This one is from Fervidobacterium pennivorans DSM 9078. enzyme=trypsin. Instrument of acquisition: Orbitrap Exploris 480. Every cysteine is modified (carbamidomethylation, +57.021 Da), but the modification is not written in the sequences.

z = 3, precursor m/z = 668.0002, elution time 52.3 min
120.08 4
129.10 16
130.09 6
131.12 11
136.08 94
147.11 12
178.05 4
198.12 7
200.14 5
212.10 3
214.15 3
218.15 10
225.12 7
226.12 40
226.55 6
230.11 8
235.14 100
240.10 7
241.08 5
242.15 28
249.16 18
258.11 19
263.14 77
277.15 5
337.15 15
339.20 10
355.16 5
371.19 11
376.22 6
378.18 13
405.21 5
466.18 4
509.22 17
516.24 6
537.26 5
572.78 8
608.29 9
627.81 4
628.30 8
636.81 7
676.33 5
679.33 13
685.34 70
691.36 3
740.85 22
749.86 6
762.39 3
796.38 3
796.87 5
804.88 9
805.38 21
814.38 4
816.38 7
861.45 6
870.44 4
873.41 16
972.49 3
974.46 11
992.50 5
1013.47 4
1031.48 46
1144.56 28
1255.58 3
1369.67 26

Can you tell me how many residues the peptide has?
The peptide is 18 residues long.

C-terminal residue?
Lysine (K)

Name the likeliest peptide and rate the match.
1) VYIQEPQLGTGHAVMCAK (confidence 99%)

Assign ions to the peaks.
y1-H2O = 129.10; y1-NH3 = 130.09; imm(Y) = 136.08; y1 = 147.11; PQ-CO internal = 198.12; y2-H2O = 200.14; IQ-CO internal = 214.15; y2 = 218.15; PQ internal = 226.12; QE-CO internal = 230.11; a2 = 235.14; QE-H2O internal = 240.10; IQ internal = 242.15; YI-CO internal = 249.16; QE internal = 258.11; b2 = 263.14; YI internal = 277.15; QEP-H2O internal = 337.15; PQL internal = 339.20; QEP internal = 355.16; IQE internal = 371.19; b3 = 376.22; y3 = 378.18; YIQ internal = 405.21; y4 = 509.22; y10^2 = 516.24; y11^2 = 572.78; y5 = 608.29; y12-H2O^2 = 627.81; y12-NH3^2 = 628.30; y12^2 = 636.81; y13-H2O^2 = 676.33; y6 = 679.33; y13^2 = 685.34; y14-H2O^2 = 740.85; y14^2 = 749.86; y15-H2O^2 = 804.88; y15-NH3^2 = 805.38; y7 = 816.38; y16^2 = 870.44; y8 = 873.41; y9 = 974.46; y10-H2O = 1013.47; y10 = 1031.48; y11 = 1144.56; y12-NH3 = 1255.58; y13 = 1369.67

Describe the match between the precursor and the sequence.
Calculated m/z: 668.0010; error: -1.2 ppm.

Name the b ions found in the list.
b2 and b3.

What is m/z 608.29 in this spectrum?
The ion observed at m/z 608.29 is y5. It represents the last 5 residues (VMCAK), charge 1+.